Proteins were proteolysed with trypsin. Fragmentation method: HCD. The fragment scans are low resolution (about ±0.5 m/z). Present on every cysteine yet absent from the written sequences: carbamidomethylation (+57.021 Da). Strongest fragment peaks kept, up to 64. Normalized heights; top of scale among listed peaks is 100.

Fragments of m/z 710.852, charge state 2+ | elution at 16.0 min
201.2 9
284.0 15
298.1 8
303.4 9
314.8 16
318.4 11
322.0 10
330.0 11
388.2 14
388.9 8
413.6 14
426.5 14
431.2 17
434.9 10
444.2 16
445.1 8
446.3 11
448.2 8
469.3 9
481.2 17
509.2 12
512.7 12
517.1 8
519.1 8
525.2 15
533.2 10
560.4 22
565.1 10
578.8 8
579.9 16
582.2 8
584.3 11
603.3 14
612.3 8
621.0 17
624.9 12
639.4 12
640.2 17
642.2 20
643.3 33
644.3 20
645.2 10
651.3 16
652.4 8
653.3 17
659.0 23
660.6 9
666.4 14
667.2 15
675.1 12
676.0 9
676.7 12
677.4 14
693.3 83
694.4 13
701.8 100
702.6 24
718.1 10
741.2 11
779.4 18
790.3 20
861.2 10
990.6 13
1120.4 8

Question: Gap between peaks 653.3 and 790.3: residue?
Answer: Spacing 137.0 -> histidine (H), residue mass 137.1.

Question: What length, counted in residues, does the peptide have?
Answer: The peptide has 13 residues.

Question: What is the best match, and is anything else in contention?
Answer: {"STLEEAHQHAAAR": "99%"}

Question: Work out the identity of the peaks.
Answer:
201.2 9 none
284.0 15 b3-H2O
298.1 8 none
303.4 9 none
314.8 16 none
318.4 11 none
322.0 10 none
330.0 11 none
388.2 14 y4
388.9 8 none
413.6 14 none
426.5 14 none
431.2 17 b4
434.9 10 none
444.2 16 none
445.1 8 none
446.3 11 none
448.2 8 none
469.3 9 none
481.2 17 none
509.2 12 none
512.7 12 none
517.1 8 b9^2+
519.1 8 none
525.2 15 y5
533.2 10 none
560.4 22 y10^2+ or b5
565.1 10 none
578.8 8 none
579.9 16 none
582.2 8 none
584.3 11 none
603.3 14 none
612.3 8 none
621.0 17 none
624.9 12 none
639.4 12 none
640.2 17 none
642.2 20 none
643.3 33 none
644.3 20 none
645.2 10 none
651.3 16 none
652.4 8 none
653.3 17 y6
659.0 23 none
660.6 9 none
666.4 14 none
667.2 15 none
675.1 12 none
676.0 9 none
676.7 12 none
677.4 14 none
693.3 83 none
694.4 13 none
701.8 100 precursor-H2O^2+
702.6 24 none
718.1 10 none
741.2 11 none
779.4 18 none
790.3 20 y7
861.2 10 none
990.6 13 y9
1120.4 8 none